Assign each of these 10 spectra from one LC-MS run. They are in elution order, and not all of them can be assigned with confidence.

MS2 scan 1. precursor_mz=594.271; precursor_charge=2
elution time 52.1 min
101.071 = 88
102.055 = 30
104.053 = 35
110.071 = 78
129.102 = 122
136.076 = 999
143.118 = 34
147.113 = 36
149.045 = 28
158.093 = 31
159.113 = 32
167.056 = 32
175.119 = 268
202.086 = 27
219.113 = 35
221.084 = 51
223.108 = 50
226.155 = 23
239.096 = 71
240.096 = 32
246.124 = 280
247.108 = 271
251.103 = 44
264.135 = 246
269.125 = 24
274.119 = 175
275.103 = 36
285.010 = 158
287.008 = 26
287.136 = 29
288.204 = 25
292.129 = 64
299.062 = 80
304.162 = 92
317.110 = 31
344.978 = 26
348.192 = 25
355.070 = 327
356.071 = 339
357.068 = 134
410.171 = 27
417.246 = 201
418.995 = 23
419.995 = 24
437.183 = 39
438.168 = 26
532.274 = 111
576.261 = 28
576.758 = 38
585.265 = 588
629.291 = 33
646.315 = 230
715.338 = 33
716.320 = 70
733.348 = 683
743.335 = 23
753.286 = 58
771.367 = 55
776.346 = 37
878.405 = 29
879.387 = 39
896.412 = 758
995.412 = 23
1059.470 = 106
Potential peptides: unknown
Precursor neutral mass: 1186.527 Da

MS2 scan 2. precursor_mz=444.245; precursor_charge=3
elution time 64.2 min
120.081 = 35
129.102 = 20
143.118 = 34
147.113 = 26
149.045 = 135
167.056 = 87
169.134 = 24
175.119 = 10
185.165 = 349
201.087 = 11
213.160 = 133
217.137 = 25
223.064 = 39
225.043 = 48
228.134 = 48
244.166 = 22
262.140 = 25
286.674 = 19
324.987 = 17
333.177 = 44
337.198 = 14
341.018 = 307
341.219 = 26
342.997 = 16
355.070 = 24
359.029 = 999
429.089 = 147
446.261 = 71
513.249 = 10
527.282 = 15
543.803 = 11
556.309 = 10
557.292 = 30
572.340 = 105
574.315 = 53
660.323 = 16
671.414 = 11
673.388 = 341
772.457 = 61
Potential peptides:
- IMGPNFVPGE[Methyl]KK - outside chance
- IMGPNFVPGEK[Methyl]K - outside chance
The peaks do not settle the modification site.
Precursor neutral mass: 1329.713 Da
Assigned peaks (best match): 120.081 [F immonium], 129.102 [y1-H2O], 147.113 [y1], 217.137 [a2], 286.674 [y5 2+], 513.249 [b5], 543.803 [y10 2+], 572.340 [y5], 660.323 [b6], 671.414 [y6]

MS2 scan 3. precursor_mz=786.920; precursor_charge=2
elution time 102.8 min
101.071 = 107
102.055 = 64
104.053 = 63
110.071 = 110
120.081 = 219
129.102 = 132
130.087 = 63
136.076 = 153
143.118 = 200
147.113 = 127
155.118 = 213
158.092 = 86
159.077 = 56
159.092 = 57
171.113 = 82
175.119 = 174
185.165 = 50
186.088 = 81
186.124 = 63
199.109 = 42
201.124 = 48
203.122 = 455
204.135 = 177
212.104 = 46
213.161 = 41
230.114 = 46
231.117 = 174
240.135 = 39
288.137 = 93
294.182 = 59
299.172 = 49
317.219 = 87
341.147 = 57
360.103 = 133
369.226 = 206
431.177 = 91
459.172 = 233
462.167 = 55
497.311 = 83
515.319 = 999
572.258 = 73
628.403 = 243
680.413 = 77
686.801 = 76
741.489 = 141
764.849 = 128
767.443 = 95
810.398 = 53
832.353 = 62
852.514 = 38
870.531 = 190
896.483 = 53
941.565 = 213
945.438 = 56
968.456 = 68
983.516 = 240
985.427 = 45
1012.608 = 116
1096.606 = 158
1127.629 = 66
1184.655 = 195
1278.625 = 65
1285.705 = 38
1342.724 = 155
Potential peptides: no reliable match
Precursor neutral mass: 1571.825 Da

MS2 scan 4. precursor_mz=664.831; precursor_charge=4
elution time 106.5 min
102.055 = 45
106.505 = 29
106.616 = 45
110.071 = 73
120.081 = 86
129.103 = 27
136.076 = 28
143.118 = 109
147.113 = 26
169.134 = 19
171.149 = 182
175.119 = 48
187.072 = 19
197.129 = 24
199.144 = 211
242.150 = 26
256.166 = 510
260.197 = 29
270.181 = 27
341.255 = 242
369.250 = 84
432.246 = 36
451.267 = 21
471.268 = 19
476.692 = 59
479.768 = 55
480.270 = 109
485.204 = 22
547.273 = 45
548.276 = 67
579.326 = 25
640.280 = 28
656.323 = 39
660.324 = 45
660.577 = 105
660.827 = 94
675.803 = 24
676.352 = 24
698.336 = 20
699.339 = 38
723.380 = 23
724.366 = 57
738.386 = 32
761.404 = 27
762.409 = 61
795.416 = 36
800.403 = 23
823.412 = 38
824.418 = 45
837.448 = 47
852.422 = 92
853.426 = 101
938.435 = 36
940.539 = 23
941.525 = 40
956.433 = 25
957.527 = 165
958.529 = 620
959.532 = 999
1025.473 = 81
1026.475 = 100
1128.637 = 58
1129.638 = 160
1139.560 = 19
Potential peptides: none found
Precursor neutral mass: 2655.295 Da

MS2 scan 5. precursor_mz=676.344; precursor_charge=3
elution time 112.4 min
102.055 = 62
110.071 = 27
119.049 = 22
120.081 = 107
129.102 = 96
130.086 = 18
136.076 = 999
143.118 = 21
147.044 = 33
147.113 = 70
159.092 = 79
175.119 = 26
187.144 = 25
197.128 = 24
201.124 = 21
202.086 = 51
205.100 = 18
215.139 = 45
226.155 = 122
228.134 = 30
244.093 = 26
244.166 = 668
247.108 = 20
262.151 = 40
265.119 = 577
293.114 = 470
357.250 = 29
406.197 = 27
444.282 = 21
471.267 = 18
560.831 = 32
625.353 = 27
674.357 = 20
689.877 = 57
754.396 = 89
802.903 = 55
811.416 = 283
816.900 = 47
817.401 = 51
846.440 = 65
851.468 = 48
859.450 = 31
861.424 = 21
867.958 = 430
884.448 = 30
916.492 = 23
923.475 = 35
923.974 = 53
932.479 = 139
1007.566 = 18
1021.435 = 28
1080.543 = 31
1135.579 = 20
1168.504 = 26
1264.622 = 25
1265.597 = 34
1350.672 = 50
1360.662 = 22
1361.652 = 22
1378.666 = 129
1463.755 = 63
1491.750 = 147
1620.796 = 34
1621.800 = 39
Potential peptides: not identified
Precursor neutral mass: 2026.010 Da

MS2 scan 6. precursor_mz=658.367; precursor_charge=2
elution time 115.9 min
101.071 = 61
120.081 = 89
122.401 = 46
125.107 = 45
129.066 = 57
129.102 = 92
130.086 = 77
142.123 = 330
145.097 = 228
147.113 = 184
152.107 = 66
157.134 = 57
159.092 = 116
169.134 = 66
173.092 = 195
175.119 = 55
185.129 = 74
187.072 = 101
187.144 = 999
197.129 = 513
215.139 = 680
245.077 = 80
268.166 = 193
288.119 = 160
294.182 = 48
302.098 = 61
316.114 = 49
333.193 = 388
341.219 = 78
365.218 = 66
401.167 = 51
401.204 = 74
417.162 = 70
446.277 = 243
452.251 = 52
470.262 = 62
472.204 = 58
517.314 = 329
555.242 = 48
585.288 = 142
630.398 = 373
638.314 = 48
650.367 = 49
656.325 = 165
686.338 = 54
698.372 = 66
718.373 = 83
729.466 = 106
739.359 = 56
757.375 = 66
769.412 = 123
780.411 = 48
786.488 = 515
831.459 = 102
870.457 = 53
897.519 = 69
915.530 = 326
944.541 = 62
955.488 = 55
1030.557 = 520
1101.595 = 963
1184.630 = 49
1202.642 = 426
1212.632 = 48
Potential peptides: no confident match
Precursor neutral mass: 1314.719 Da

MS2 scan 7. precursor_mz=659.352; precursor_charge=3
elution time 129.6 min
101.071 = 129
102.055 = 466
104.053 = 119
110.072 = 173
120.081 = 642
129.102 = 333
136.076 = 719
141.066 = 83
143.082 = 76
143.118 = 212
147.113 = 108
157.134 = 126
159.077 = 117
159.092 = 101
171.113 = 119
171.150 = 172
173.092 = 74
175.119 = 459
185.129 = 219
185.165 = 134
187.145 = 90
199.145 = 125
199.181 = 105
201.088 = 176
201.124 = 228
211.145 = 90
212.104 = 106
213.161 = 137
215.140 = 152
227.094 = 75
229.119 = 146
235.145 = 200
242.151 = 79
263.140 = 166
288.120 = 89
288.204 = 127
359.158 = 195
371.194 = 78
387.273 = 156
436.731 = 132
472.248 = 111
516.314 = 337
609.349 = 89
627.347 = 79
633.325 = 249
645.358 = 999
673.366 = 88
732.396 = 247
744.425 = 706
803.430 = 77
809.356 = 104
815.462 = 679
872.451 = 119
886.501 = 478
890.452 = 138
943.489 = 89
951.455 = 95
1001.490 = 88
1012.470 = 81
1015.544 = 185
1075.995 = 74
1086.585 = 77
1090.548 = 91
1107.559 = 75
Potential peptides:
- YVEQLVASAEAAVEE[Methyl]VVR - uncertain
- YVEQLVASAEAAVEEVVR[Methyl] - outside chance
The peaks do not settle the modification site.
Precursor neutral mass: 1975.034 Da
Assigned peaks (best match): 101.071 [Q immonium], 102.055 [E immonium], 136.076 [Y immonium], 141.066 [internal AS-H2O], 143.082 [internal AA], 143.118 [internal VA-CO], 159.077 [internal AS], 171.113 [internal VA], 171.150 [internal VV-CO], 173.092 [internal AE-CO], 175.119 [y1], 185.165 [internal LV-CO], 199.145 [internal VV], 201.088 [internal AE], 201.124 [internal VE-CO], 213.161 [internal LV], 229.119 [internal VE], 235.145 [a2], 242.151 [internal QL], 263.140 [b2], 288.120 [internal SAE], 359.158 [internal ASAE], 371.194 [internal EQL], 516.314 [y4], 627.347 [y5-H2O], 633.325 [b5], 645.358 [y5], 732.396 [b6], 744.425 [y6], 803.430 [b7], 815.462 [y7], 872.451 [b8-H2O], 886.501 [y8], 943.489 [b9-H2O], 1015.544 [y9], 1086.585 [y10], 1090.548 [b10]

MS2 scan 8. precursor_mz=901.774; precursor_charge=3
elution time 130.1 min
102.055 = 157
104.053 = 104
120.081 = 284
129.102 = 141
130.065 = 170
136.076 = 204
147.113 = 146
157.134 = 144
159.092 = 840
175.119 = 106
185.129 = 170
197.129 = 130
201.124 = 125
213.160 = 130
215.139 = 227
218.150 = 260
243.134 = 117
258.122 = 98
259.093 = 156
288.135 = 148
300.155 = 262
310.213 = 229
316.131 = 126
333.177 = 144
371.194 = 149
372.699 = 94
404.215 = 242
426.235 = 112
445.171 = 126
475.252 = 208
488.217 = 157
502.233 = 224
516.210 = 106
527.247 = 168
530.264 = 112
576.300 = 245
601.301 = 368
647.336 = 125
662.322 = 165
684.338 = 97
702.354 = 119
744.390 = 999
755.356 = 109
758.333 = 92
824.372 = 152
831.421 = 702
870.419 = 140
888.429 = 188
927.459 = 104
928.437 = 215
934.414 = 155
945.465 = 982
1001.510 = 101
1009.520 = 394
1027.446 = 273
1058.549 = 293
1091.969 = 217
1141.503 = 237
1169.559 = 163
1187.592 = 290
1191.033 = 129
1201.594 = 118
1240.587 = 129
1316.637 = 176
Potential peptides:
- LADAMVTWIEAWDELN[Deamidated]PPTKDSAK as its M+1 isotope - probable
- LADAMVTWIEAWDELNPPTKDSAK as its M+2 isotope - outside chance
The 1 Da shift has two readings: isotope or deamidation.
Calculated mass: 2701.2945 Da
Precursor neutral mass: 2702.300 Da (M+1 peak)
Residues the ladder does not order: L1-A2, E10-A11, W12-S22
Assigned peaks (best match): 102.055 [E immonium], 104.053 [M immonium], 129.102 [y1-H2O], 147.113 [y1], 157.134 [a2], 159.092 [W immonium], 185.129 [b2], 201.124 [y2-NH3], 218.150 [y2], 300.155 [b3], 371.194 [b4], 502.233 [b5], 530.264 [internal TWIE], 601.301 [b6], 684.338 [b7-H2O], 702.354 [b7], 870.419 [b8-H2O], 888.429 [b8], 1001.510 [b9], 1201.594 [b11]

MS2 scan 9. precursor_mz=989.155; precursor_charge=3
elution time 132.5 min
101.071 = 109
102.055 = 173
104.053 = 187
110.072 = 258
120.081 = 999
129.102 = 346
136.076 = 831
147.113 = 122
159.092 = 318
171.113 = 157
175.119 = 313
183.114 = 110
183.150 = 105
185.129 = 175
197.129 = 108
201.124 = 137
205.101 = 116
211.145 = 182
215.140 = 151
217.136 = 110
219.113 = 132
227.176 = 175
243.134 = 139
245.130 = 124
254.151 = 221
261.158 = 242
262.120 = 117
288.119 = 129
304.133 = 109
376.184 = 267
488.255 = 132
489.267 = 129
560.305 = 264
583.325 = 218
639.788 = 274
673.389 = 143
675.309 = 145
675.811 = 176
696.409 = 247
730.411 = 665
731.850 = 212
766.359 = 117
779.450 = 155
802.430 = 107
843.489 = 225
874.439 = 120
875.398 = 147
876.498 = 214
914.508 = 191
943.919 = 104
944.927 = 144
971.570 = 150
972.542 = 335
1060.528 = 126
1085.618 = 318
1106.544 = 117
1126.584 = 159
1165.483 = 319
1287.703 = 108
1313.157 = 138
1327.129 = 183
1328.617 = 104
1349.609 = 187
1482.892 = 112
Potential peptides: none found
Precursor neutral mass: 2964.443 Da

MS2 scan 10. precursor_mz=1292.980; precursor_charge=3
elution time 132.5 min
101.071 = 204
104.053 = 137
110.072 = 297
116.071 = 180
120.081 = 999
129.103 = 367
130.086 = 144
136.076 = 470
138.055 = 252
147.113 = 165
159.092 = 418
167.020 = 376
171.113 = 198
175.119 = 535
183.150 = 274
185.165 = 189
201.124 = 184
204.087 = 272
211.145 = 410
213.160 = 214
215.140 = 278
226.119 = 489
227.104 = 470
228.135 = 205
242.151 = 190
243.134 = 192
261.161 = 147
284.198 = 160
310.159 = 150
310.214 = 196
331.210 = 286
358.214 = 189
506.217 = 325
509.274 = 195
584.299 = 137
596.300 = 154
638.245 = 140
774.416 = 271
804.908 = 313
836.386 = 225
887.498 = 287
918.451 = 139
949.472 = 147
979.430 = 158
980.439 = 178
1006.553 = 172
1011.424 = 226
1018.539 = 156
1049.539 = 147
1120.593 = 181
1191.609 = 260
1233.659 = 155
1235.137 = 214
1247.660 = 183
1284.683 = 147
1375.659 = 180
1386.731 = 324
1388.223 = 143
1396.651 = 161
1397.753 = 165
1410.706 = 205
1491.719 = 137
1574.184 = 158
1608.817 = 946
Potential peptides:
- ELPDDYFVVLVGDM[Oxidation]ITEEALPTYQTMLNTLDGVR as its M+3 isotope - uncertain
- EIPDDYFVVLVGDM[Oxidation]ITEEALPTYQTMLNTLDGVR as its M+3 isotope - uncertain
I/L variants: identical fragment masses.
Precursor neutral mass: 3875.918 Da (M+3 peak)
Assigned peaks (best match): 101.071 [Q immonium], 104.053 [M immonium], 120.081 [F immonium], 136.076 [Y immonium], 175.119 [y1], 215.140 [a2], 243.134 [b2], 331.210 [y3], 509.274 [internal YFVV], 638.245 [internal PDDYF], 774.416 [y7], 804.908 [y14 2+], 887.498 [y8], 979.430 [b8], 980.439 [b8 isotope], 1018.539 [y9], 1191.609 [b10], 1247.660 [y11], 1410.706 [y12], 1608.817 [y14]

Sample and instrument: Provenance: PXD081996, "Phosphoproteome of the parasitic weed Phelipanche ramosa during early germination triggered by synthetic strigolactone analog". The study examines protein phosphorylation changes in conditioned seeds of the root parasitic weed branched broomrape during early germination induced by the synthetic strigolactone analog rac-GR24. Conditioned seeds were treated with GR24 or water for 30 min and 6 h, and peptides before and after phosphopeptide enrichment were profiled. Only one run is deposited here. Sample conditions: organism: Phelipanche ramosa; material: seeds. Proteolytic enzyme: trypsin. Instrument: Orbitrap Exploris 240, HCD.